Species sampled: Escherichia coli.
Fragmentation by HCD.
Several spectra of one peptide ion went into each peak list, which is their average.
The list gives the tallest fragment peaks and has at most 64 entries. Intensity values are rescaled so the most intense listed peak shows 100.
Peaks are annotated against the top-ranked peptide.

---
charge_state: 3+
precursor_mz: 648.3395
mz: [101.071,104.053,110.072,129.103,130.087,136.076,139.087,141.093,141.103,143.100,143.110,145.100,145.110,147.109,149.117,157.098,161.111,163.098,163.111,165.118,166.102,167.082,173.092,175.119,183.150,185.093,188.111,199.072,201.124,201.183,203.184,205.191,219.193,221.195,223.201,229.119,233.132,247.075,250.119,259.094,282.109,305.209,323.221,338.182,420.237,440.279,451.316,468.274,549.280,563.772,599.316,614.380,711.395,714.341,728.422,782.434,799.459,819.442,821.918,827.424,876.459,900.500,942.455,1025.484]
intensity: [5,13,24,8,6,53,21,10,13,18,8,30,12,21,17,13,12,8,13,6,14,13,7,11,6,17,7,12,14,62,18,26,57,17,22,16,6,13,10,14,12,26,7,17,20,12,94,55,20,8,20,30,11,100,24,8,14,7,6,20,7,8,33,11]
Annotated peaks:
451.316: y1 +K(+304.21)
614.380: y2 +Y
728.422: y3 +N
799.459: y4 +A
900.500: y5 +T
468.274: b1 +(+304.21)-Y
599.316: b2 +M
714.341: b3 +D
827.424: b4 +I
942.455: b5 +D
711.395: y3-NH3
782.434: y4-NH3
1025.484: b6-H2O
440.279: a1
145.100: internal TA-CO
173.092: internal TA
201.124: internal DI-CO
229.119: internal DI
247.075: internal MD
104.053: immonium M
136.076: immonium Y
305.209: cleaved tag
Peptide: (+304.21)-YMDIDTTANYK(+304.21) (confidence 99%)
Intensity explained: 49%
Bond coverage: 10 of 10
Source protein: Outer membrane protein W (ompW, P0A915)
Residues: 177-187